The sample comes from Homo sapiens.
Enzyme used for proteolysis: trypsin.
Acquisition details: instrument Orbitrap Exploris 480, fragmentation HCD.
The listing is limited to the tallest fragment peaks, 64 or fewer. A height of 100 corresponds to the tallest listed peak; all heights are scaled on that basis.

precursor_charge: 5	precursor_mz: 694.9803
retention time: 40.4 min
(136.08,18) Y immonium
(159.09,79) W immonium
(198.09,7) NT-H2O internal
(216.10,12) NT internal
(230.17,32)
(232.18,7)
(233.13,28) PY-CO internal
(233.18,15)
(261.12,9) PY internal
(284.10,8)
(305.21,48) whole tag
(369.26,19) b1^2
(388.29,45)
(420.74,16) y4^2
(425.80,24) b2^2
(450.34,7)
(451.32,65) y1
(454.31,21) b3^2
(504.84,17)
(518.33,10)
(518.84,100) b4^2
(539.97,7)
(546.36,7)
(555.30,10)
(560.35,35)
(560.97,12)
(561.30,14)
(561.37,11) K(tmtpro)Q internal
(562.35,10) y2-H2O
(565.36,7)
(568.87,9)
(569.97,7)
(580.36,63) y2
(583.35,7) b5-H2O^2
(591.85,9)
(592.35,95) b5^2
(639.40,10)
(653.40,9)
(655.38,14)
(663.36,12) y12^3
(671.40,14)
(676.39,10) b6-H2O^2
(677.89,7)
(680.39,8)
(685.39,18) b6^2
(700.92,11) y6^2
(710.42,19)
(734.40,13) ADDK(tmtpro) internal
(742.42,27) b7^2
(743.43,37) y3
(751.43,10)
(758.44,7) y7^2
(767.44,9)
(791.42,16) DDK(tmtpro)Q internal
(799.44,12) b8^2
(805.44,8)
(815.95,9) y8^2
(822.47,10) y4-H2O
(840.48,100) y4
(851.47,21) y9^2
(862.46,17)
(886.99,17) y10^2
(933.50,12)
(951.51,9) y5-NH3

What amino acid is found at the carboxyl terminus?
K, that is, lysine.

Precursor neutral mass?
Evaluating 5 × (m/z − 1.00728) gives 3469.865 Da.

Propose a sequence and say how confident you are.
(tmtpro)-K(tmtpro)LGEM(ox)WNNTAADDK(tmtpro)QPYEK(tmtpro), probability 0.99

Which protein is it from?
High mobility group protein B1 (HMGB1, P09429), residues 128 to 146.

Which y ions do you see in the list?
y1, y2, y3, y4, y6, y7, y8, y9, y10 and y12.

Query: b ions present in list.
b1, b2, b3, b4, b5, b6, b7 and b8.

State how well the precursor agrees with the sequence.
The theoretical value, m/z 694.9804, yields a relative error of -0.2 ppm.